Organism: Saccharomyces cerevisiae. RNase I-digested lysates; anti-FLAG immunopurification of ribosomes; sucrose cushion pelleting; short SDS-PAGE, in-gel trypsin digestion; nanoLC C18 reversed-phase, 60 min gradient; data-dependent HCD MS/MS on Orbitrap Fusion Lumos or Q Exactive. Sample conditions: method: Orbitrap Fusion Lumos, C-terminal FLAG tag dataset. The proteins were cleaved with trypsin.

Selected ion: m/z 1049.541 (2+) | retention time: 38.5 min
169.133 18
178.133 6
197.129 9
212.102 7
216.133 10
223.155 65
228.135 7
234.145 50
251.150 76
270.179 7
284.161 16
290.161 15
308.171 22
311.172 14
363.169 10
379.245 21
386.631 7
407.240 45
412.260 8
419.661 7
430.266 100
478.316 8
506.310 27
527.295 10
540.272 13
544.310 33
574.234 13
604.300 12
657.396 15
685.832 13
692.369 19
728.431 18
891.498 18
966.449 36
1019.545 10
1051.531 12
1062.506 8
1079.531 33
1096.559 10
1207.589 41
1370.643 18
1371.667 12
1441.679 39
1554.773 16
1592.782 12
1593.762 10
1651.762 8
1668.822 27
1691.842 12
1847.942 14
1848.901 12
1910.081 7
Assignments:
m/z 234.145: y2
m/z 430.266: y4
m/z 544.310: y5
m/z 657.396: y6
m/z 728.431: y7
m/z 891.498: y8
m/z 1019.545: y9
m/z 1592.782: y14
m/z 1691.842: y15
m/z 1847.942: y17
m/z 251.150: b2
m/z 308.171: b3
m/z 407.240: b4
m/z 506.310: b5
m/z 692.369: b7
m/z 966.449: b9
m/z 1079.531: b10
m/z 540.272: b10++
m/z 1207.589: b11
m/z 604.300: b11++
m/z 1370.643: b12
m/z 685.832: b12++
m/z 1441.679: b13
m/z 1554.773: b14
m/z 1668.822: b15
m/z 216.133: y2-H2O
m/z 412.260: y4-H2O
m/z 290.161: b3-H2O
m/z 1062.506: b10-NH3
m/z 223.155: a2
m/z 379.245: a4
m/z 478.316: a5
m/z 1051.531: a10
m/z 169.133: int. PV-CO
m/z 197.129: int. PV
m/z 212.102: int. NP
m/z 228.135: int. NI
m/z 284.161: int. PVS
m/z 311.172: int. NPV
m/z 363.169: int. QYA
Proposed sequence: HLGVVGEC[+57.0215]NIQYALNPVSK (high)
Chemical formula: C92H148N26O28S | Monoisotopic mass: 2097.0677 Da | Share of listed intensity explained: 90% | Backbone bonds with an ion: 13 of 18 | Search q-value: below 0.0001